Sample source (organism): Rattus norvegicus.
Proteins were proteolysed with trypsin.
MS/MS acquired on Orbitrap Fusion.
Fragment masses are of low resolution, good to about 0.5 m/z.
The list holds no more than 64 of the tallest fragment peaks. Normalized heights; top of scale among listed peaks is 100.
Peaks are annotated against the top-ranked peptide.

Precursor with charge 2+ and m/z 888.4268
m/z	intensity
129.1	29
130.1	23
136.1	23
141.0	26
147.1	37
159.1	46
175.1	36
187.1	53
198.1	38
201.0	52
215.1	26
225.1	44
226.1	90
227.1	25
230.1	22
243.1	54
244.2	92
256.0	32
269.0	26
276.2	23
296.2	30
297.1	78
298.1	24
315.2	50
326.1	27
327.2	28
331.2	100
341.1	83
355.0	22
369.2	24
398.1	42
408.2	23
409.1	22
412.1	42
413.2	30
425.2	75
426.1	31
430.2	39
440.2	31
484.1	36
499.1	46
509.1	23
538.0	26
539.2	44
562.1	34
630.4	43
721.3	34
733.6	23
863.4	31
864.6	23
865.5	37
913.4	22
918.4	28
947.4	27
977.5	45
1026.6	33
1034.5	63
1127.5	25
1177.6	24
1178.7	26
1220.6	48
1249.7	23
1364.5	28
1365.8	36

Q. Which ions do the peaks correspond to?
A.
147.1: y1
244.2: y2
331.2: y3
430.2: y4
630.4: y6
947.4: y9
1034.5: y10
1220.6: y11
243.1: b2
129.1: y1-H2O
225.1: b2-H2O
296.2: b3-H2O
297.1: b3-NH3
425.2: b4-H2O
215.1: a2
226.1: y2-H2O or b2-NH3
159.1: W immonium

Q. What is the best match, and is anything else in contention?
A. QNAEIWSSTEEAVSPK 99%

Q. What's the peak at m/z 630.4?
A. The signal at m/z 630.4 corresponds to y6, namely the last 6 residues (EAVSPK), charge 1+.

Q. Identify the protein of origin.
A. Sorbin and SH3 domain-containing protein 2 (Sorbs2, O35413), residues 458 to 473.

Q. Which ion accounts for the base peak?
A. It is y3 at m/z 331.2: the last 3 residues (SPK), charge 1+.